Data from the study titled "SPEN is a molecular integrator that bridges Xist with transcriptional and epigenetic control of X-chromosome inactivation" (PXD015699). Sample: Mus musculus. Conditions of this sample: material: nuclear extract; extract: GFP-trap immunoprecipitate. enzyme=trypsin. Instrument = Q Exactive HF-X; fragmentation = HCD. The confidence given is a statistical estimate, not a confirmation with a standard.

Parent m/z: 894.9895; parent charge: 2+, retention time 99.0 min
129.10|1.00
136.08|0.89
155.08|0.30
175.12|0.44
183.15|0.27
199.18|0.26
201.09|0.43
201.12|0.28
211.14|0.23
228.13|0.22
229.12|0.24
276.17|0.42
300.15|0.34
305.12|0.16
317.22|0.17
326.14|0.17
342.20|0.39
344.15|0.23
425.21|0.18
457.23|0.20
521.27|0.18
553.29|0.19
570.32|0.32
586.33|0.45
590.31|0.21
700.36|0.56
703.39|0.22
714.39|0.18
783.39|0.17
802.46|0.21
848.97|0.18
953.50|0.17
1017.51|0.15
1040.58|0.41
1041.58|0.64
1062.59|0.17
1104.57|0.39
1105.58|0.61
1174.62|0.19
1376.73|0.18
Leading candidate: EAVLDAQFLVLASDLGK 90%
Calculated mass: 1787.9669 Da; Share of listed intensity explained: 22%; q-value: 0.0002; Source protein: Non-structural maintenance of chromosomes element 4 (Nsmce4a, G3XA30); Order taken from the database: E1-A2, D5-L9, A12-D14, L15-K17
Ions assigned:
129.10: y(1)-H2O
201.09: b(2)
300.15: b(3)
317.22: y(3)
590.31: y(6)
703.39: y(7)
802.46: y(8)
1376.73: y(13)